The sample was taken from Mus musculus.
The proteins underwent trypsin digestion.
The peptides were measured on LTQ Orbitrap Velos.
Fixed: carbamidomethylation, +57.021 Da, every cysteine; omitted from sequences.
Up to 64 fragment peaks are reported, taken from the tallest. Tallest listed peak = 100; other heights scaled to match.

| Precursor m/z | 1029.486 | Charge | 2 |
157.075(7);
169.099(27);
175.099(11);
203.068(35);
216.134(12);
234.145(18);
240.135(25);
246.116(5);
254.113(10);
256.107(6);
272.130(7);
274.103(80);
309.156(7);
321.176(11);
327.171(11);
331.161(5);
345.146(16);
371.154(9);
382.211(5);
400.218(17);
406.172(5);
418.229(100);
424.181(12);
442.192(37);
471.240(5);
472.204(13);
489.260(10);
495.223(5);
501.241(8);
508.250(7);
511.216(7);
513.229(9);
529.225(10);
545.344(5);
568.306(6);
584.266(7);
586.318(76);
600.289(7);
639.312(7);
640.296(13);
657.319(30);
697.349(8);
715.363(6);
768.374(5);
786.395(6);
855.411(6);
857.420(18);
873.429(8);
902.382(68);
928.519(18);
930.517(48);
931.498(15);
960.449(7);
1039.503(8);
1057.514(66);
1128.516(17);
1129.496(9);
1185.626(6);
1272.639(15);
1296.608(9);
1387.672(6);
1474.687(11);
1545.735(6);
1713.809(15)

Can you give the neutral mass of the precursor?
In daltons, 2056.957, from (m/z − 1.00728) × 2.

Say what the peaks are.
234.145 = y2 | 321.176 = y3 | 418.229 = y4 | 586.318 = y6 | 715.363 = y7 | 786.395 = y8 | 873.429 = y9 | 1057.514 = y11 | 1272.639 = y13 | 1387.672 = y14 | 1474.687 = y15 | 1545.735 = y16 | 857.420 = y18²⁺ | 203.068 = b2 | 274.103 = b3 | 442.192 = b5 | 513.229 = b6 | 584.266 = b7 | 216.134 = y2-H2O | 400.218 = y4-H2O | 568.306 = y6-H2O | 697.349 = y7-H2O | 855.411 = y9-H2O | 1039.503 = y11-H2O | 424.181 = b5-H2O | 495.223 = b6-H2O | 169.099 = internal AP | 240.135 = internal AAP | 331.161 = internal DSK | 472.204 = internal PSSAE | 529.225 = internal PAASDS

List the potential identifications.
#1 SDAAPAASDSKPSSAEPAPSSK (0.99)

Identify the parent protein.
Brain acid soluble protein 1 (Basp1, Q91XV3), residues 160 to 181.

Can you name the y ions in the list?
y2, y3, y4, y6, y7, y8, y9, y11, y13, y14, y15, y16 and y18.